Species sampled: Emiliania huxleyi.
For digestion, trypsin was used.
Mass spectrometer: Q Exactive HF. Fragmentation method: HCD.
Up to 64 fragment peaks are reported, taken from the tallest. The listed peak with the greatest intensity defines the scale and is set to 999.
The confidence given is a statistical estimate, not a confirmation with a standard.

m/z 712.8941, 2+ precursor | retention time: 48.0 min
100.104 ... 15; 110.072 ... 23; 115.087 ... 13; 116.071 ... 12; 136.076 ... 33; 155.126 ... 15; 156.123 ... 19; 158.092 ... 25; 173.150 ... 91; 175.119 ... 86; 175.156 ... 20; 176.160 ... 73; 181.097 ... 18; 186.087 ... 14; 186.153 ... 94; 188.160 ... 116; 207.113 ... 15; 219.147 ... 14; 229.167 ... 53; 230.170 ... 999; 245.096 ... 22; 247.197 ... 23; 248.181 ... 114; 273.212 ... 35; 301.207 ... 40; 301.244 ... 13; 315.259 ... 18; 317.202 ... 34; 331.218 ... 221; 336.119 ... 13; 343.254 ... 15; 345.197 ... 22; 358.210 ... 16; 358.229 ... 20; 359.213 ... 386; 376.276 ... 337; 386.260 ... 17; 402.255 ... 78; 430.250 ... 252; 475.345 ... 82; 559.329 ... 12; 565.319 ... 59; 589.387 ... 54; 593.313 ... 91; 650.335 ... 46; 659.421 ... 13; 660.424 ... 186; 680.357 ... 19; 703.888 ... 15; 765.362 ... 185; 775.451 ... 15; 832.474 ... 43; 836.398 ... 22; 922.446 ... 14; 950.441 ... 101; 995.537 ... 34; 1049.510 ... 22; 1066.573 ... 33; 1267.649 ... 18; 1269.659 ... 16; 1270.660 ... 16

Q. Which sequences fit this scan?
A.
1. [TMT6plex]-EAYGDANVK[TMT6plex]	near certain, 99%

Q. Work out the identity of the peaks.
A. 136.08 (immonium Y), 158.09 (internal AN-CO), 186.09 (internal AN), 230.17 (tag ion), 331.22 (a1), 336.12 (internal YGD), 359.21 (b1), 376.28 (y1), 402.26 (a2), 430.25 (b2), 475.35 (y2), 565.32 (a3), 589.39 (y3), 593.31 (b3), 650.34 (b4), 660.42 (y4), 703.89 (precursor-H2O^2+), 765.36 (b5), 775.45 (y5), 832.47 (y6), 836.40 (b6), 922.45 (a7), 950.44 (b7), 995.54 (y7), 1049.51 (b8), 1066.57 (y8)

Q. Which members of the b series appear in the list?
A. b1, b2, b3, b4, b5, b6, b7 and b8.